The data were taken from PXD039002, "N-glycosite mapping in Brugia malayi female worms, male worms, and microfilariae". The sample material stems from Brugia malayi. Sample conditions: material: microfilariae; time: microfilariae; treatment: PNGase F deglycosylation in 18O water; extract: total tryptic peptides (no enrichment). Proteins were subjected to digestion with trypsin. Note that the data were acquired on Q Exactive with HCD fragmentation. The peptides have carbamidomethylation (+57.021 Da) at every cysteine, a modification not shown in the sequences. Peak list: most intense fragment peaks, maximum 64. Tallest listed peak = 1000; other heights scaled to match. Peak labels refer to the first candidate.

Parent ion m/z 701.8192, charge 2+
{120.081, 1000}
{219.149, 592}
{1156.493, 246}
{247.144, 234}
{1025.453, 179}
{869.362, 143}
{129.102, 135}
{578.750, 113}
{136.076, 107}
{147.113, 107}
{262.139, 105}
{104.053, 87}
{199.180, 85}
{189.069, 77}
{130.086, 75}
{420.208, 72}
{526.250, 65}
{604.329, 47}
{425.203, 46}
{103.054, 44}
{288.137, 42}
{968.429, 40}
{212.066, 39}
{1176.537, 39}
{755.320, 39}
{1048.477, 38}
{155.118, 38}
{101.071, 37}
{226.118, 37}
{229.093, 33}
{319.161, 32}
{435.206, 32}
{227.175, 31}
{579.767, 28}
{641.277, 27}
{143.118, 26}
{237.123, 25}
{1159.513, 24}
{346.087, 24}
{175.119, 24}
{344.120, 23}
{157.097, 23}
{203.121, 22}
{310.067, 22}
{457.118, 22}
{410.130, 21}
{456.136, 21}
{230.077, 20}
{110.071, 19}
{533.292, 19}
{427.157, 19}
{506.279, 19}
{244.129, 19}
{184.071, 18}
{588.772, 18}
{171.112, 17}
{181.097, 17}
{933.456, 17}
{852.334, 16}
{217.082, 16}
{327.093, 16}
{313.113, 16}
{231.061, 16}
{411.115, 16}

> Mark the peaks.
120.08 imm. F, 219.15 a2, 1156.49 y10, 247.14 b2, 1025.45 y9, 869.36 y7, 129.10 y1-H2O, 578.75 y10^2+, 136.08 imm. Y, 147.11 y1, 262.14 y2, 104.05 imm. M, 189.07 int. MG, 130.09 y1-NH3, 526.25 y4, 425.20 y3, 288.14 int. VMG, 968.43 y8, 755.32 y6, 229.09 int. NN, 435.21 b4, 641.28 y5, 344.12 int. NND, 157.10 int. GV, 230.08 int. ND, 244.13 y2-H2O, 852.33 y7-NH3, 217.08 int. DT

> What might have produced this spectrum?
FVMGVNNDTYDK
P(correct): 0.99

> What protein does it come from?
Glyceraldehyde-3-phosphate dehydrogenase (Bm5699, A0A0J9XXM8), residues 164 to 175 (other genes whose proteins hold it: 1).

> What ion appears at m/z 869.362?
m/z 869.362 corresponds to y7, i.e. the last 7 residues (NNDTYDK), charge 1+.

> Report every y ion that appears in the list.
y1, y2, y3, y4, y5, y6, y7, y8, y9 and y10.

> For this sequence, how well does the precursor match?
Expected m/z 701.8190; deviation +0.3 ppm.